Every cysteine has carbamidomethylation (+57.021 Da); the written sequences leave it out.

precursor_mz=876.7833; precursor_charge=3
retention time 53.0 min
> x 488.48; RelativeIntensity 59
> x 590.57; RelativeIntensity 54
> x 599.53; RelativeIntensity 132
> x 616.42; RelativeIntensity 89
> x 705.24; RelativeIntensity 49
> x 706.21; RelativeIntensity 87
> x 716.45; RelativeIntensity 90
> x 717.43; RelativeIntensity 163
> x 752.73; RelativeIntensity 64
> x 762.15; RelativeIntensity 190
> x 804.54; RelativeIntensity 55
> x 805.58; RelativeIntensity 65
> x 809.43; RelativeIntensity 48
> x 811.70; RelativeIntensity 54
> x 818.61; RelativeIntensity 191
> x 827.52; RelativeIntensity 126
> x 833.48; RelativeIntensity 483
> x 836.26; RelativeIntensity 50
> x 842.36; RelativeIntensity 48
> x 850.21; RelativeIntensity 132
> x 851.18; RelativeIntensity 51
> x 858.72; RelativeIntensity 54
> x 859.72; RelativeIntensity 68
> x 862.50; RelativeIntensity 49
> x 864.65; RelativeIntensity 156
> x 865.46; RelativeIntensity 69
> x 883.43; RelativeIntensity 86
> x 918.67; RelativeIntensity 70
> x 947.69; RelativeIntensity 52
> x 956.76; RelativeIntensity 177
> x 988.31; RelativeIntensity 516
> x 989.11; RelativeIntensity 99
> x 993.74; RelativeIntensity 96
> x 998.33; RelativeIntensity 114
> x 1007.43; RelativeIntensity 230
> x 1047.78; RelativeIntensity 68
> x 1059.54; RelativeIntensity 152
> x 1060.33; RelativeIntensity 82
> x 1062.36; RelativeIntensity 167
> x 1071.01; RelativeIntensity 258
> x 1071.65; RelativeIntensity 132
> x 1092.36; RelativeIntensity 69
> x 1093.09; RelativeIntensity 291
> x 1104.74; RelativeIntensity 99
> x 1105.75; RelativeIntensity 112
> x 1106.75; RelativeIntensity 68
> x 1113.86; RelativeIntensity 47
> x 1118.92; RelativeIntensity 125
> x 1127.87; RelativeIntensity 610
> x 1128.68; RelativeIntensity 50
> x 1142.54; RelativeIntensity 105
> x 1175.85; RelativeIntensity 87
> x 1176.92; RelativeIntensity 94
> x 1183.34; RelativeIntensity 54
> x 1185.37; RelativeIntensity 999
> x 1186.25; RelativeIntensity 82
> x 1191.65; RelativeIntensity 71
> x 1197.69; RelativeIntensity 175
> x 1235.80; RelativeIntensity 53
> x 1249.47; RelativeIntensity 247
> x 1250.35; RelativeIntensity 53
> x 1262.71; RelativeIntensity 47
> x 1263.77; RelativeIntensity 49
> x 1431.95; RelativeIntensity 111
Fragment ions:
  488.48 y4+
  616.42 y5+ +Q
  717.43 y6+ +T
  864.65 y7+ +F
  993.74 y8+ +E
  1235.80 y10+ +EL
  1431.95 y12+ +PV
  716.45 y12++
  1142.54 y19++
  1191.65 y20++ +V
  1197.69 b10+
  818.61 b14++
  883.43 b15++ +E
  956.76 b16++ +F
  1007.43 b17++ +T
  1071.01 b18++ +Q
  1127.87 b19++ +I
  1185.37 b20++ +D
  1249.47 b21++ +K
  833.48 b21+++
  947.69 b16-H2O++
  998.33 b17-H2O++
  1062.36 b18-H2O++
  1118.92 b19-H2O++
  599.53 b10++ or y5-NH3+
  762.15 b13++ or y19+++
  865.46 y7+ M+1
Sequence: VFVNM[Oxidation]FGRETPVELEFTQIDKL [firm, 99%]
PTMs: oxidation on M5 | Elemental formula: C120H186N28O36S | Theoretical neutral mass: 2627.3305 Da | Precursor mass error: -0.9 ppm | Intensity explained: 61% | Cleavages seen: 12 of 21 | Taxon: Bacillus subtilis | Stretches of unproven order: V1-F2, N4-T10, P11-V12, E13-L14

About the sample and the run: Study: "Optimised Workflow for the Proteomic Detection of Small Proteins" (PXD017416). Sample organism: Bacillus subtilis subsp. subtilis str. 168. The sample: strain: 168 trp+; material: cells (intracellular proteins); extract: Lys-C digest; method: LTQ Orbitrap Elite, CID. The fragments were produced by CID. Low-resolution MS/MS; allow 0.5 m/z on fragment masses.